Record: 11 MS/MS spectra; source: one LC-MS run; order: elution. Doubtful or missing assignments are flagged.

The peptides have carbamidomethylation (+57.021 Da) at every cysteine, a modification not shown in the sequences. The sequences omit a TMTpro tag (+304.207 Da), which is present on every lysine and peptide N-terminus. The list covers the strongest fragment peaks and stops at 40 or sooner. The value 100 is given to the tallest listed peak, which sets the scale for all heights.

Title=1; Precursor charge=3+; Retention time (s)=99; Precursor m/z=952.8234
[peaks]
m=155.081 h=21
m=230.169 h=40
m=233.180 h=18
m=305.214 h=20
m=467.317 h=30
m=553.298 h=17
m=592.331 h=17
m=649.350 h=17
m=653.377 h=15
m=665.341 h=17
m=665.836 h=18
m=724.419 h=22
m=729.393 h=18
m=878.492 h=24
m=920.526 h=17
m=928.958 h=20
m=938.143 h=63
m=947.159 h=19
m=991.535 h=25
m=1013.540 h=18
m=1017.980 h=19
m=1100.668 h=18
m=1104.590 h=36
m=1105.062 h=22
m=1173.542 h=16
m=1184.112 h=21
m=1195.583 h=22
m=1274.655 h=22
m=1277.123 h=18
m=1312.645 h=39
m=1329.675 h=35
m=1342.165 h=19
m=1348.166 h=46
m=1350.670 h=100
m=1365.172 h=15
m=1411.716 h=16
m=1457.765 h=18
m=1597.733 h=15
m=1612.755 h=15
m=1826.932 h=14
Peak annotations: -
Candidate: unassigned

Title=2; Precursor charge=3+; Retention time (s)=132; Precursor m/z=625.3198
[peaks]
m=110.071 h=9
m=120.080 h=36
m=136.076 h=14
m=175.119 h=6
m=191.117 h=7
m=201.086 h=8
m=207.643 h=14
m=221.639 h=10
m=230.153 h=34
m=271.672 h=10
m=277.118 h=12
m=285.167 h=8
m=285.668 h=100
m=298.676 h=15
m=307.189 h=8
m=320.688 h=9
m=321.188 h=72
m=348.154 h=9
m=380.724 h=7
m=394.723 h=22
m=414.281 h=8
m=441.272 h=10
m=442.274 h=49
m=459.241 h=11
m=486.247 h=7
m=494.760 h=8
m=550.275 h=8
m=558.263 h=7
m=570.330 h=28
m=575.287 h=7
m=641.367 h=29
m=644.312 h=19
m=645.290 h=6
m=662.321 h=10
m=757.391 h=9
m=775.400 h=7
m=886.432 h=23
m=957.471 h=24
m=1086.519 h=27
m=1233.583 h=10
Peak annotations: -
Candidate: no confident match

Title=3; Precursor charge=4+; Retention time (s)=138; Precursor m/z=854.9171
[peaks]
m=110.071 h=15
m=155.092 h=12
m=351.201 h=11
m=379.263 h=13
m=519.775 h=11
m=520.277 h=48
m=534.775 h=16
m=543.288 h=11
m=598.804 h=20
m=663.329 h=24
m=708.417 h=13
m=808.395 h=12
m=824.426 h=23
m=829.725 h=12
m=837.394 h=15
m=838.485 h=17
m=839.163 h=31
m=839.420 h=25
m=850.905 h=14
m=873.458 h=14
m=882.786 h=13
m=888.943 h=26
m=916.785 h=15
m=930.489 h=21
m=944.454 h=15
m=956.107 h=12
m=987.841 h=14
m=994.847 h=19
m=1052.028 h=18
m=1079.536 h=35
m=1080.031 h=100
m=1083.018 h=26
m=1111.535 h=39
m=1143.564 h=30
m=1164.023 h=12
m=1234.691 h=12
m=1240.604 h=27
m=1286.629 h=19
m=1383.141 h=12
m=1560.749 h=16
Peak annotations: -
Candidate: unknown

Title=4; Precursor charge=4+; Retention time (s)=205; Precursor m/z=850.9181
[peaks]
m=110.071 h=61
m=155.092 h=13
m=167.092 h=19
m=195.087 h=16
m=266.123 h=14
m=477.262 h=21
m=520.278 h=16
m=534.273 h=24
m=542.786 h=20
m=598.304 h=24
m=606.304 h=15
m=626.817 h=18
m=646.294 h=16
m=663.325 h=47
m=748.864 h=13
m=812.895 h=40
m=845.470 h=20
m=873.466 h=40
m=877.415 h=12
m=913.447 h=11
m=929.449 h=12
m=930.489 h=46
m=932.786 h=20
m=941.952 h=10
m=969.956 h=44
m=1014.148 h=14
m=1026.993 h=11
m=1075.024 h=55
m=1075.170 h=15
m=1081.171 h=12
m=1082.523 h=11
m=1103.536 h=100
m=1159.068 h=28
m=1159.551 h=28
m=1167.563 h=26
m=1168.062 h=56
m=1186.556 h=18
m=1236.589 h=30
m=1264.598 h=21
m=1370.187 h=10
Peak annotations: 646.29: y6 | 929.45: y9 +P[Oxidation]GL | 1186.56: y12 +P[Oxidation]GS | 748.86: y15++ +PGR | 812.90: y17++ +GA | 877.42: y18++ +E | 969.96: y20++ +GQ | 1075.02: y22++ +PI | 1103.54: y23++ +G | 1167.56: y24++ +Q | 1264.60: y26++ +GH | 913.45: y28+++ +PI | 477.26: b2 +GD | 606.30: b3 +E | 663.33: b4 +G | 873.47: b6 +PI | 930.49: b7 +G | 534.27: b8++ +H | 598.30: b9++ +Q | 626.82: b10++ +G | 845.47: a6 | 167.09: int. GH-CO | 195.09: int. GH | 266.12: int. HQ | 110.07: immonium H | 1168.06: y24++ iso1
Candidate: GDEGPIGHQGPIGQEGAPGRP[Oxidation]GSP[Oxidation]GLP[Oxidation]GMP[Oxidation]GR (less likely) or GDEGPIGHQGPIGQEGAPGRP[Oxidation]GSP[Oxidation]GLP[Oxidation]GM[Oxidation]PGR (less likely) or GDEGPIGHQGPIGQEGAPGRP[Oxidation]GSP[Oxidation]GLPGM[Oxidation]P[Oxidation]GR (less likely)
The fragments leave the site open.

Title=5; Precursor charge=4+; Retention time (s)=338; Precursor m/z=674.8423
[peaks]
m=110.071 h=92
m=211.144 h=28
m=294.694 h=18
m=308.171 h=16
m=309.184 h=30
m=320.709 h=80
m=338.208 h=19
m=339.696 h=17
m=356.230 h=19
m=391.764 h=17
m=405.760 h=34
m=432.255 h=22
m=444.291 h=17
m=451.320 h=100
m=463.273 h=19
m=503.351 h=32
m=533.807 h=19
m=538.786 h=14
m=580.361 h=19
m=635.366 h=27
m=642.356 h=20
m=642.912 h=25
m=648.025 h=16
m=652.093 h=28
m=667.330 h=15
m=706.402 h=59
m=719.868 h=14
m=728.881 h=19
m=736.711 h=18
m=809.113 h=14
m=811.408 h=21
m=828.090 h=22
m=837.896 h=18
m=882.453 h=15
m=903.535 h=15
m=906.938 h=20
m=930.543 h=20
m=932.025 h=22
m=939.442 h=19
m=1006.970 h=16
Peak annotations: 451.32: y1 +K | 580.36: y2 +E | 939.44: y14++ | 635.37: b3 +TQT | 706.40: b4 +A
Candidate: TQTAIASEDM[Oxidation]PNTLTEAEK and a sodium ion in place of a proton (+21.982 Da), position not fixed by the fragments (less likely) or TQTAIASEDMP[Oxidation]NTLTEAEK, carrying a sodium ion in place of a proton (+21.982 Da) at an undetermined site (less likely)
The fragments leave the site open.

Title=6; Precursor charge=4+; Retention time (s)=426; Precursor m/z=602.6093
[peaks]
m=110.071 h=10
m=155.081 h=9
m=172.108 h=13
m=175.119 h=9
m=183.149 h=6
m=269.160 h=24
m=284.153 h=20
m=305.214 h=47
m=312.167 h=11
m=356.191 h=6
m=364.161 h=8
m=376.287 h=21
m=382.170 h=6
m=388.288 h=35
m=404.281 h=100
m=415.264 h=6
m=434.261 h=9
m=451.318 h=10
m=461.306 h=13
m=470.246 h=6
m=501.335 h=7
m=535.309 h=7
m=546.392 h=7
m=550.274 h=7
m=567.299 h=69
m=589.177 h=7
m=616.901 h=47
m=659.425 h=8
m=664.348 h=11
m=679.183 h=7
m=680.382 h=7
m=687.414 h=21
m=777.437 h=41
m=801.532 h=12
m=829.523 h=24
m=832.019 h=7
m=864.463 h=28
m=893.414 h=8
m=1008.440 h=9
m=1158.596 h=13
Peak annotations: 175.12: y1 +R | 470.25: y4 +SHA | 567.30: y5 +P | 284.15: y5++ | 680.38: y6 +L | 777.44: y7 +P | 864.46: y8 +S | 404.28: b1 +V | 501.34: b2 +P | 687.41: b3 +W | 616.90: b5++ +LK | 550.27: y5-NH3 | 376.29: a1 | 659.43: a3 | 155.08: int. PG | 546.39: int. LK | 829.52: int. PWLK | 110.07: immonium H | 305.21: cleaved tag
Candidate: VPWLKPGRSPLPSHAR as its M+1 isotope (highly likely)
Calculated mass: 2405.4305 Da
Bonds covered: 10 of 15

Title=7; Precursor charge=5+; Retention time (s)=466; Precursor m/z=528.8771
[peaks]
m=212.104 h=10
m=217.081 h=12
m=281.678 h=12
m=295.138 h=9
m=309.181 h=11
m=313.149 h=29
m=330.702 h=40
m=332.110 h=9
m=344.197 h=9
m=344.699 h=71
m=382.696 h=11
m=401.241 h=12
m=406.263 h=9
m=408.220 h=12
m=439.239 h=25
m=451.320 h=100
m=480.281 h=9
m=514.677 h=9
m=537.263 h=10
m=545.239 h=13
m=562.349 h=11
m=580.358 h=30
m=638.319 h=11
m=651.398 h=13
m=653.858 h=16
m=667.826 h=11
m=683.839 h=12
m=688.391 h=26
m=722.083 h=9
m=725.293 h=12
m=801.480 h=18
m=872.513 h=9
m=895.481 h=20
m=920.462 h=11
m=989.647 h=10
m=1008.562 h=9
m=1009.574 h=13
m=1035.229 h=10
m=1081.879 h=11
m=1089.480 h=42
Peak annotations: 451.32: y1 +K | 580.36: y2 +E | 651.40: y3 +A | 653.86: y9++ | 920.46: y14++ | 406.26: b1 +T | 688.39: b4 +QT[Dehydrated]A | 801.48: b5 +I | 872.51: b6 +A | 562.35: y2-H2O | 281.68: y2-H2O++ | 295.14: int. PNT-H2O | 313.15: int. PNT | 332.11: int. SED
Candidate: TQT[Dehydrated]AIASEDMPNTLTEAEK (less likely)

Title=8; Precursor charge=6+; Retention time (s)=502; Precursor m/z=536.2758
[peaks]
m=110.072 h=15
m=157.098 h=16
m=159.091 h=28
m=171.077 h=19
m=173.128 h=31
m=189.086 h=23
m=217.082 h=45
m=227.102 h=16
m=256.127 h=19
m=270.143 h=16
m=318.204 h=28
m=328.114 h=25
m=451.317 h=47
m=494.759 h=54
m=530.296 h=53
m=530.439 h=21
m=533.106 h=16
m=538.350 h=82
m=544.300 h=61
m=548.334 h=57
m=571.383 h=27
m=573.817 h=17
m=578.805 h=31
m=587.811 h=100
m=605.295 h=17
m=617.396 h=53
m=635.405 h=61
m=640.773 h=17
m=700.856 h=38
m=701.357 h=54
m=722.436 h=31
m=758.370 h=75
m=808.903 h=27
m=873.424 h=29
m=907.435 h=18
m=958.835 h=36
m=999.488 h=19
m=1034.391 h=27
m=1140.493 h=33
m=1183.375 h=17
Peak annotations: 451.32: y1 +K | 538.35: y2 +S | 635.41: y3 +P | 318.20: y3++ | 722.44: y4 +S | 494.76: b5++ | 544.30: b6++ +V | 587.81: b7++ +S | 700.86: b9++ +PE | 758.37: b10++ +D | 808.90: b11++ +T | 617.40: y3-H2O | 578.81: b7-H2O++ | 907.44: b13-H2O++ | 533.11: prec-H2O^6 | 189.09: int. DT-CO | 217.08: int. DT | 227.10: int. PE | 159.09: immonium W | 701.36: b9++ iso1
Candidate: DRWPEVSPEDTQSLSLSEESPSK as its M+1 isotope (highly likely)
Calculated mass: 3210.6178 Da
Bonds covered: 10 of 22

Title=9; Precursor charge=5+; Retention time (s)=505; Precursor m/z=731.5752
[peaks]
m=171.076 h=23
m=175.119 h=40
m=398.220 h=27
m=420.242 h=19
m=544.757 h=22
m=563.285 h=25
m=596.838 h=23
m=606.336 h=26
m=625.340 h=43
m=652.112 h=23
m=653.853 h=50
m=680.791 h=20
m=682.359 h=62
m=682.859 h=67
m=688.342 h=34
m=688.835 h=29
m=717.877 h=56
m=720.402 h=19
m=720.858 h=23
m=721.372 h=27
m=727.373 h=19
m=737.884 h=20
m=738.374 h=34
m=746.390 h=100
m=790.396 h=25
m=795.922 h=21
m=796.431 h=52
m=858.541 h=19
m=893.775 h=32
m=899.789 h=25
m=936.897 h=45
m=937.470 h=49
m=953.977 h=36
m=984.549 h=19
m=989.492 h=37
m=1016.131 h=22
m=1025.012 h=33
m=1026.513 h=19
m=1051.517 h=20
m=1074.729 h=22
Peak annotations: 175.12: y1 +R | 596.84: y13++ | 398.22: y13+++ | 625.34: y14++ +G | 653.85: y15++ +G | 682.36: y16++ +G | 717.88: y17++ +A | 746.39: y18++ +G | 795.92: y19++ +V | 420.24: b1 +D | 606.34: b3 +SV | 721.37: b4 +D | 737.88: y18-NH3++ | 790.40: b5-H2O | 682.86: y16++ iso1 | 796.43: y19++ iso1
Candidate: DSVDSAGTSPTAVLAAGEEVGAGGGPGGGRPGAGTPLR as its M+1 isotope (highly likely)
Calculated mass: 3651.8413 Da
Bonds covered: 11 of 37

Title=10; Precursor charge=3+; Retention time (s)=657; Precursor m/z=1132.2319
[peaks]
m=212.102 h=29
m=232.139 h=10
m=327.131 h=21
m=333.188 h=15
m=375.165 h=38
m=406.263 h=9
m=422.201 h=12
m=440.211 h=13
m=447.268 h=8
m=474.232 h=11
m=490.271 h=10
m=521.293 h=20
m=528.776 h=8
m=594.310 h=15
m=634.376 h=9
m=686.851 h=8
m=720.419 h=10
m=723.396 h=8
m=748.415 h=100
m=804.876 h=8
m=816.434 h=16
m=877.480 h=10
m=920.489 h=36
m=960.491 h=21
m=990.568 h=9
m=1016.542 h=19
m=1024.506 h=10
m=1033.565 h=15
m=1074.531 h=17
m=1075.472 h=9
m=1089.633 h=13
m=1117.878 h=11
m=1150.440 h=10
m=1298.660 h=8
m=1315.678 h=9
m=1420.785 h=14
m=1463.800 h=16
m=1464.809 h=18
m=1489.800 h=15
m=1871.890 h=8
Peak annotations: 232.14: y2 +GR | 333.19: y3 +T | 406.26: b1 +T | 521.29: b2 +D | 634.38: b3 +L | 748.42: b4 +N | 960.49: b6 +PD | 1074.53: b7 +N | 1315.68: b9 +LQ | 1298.66: b9-NH3 | 720.42: a4 | 327.13: int. NPD | 440.21: int. DLNP
Candidate: TDLNPDNLQGGDDLDPN[Deamidated]YVLSSRVRTGR as its M+2 isotope (more likely than not) or TDLNPDNLQGGDDLDPNYVLSSRVRTGR as its M+3 isotope (less likely)
The extra dalton could be deamidation or an isotope peak.

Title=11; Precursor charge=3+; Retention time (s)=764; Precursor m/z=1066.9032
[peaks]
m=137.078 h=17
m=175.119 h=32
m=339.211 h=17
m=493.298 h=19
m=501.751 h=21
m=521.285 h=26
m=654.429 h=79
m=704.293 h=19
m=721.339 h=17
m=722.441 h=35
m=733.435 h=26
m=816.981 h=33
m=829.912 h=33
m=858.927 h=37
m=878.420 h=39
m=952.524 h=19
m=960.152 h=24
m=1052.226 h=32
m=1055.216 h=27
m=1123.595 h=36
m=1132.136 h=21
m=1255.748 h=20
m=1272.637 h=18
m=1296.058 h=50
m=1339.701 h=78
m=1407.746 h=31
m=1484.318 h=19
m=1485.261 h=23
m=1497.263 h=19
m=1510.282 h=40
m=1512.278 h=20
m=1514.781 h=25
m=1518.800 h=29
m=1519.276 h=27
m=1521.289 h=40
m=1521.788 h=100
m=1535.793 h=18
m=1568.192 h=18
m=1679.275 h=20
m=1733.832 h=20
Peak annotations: 175.12: y1 +R | 654.43: y6 | 722.44: y10++ | 952.52: y14++ | 1339.70: y21++ | 521.29: b2 +SE | 1407.75: b20++ | 493.30: a2
Candidate: SEPTQALELTEDDIKEDGIVPLR plus a sodium ion in place of a proton (+21.982 Da), site not determined (less likely)

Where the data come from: The sample is from Homo sapiens. Sample details: run type: fraction series; material: spinal cord tissue; extract: high-pH reversed-phase peptide fraction; fraction: 54. The proteins had been digested by trypsin. Data were collected with HCD fragmentation on Orbitrap Astral.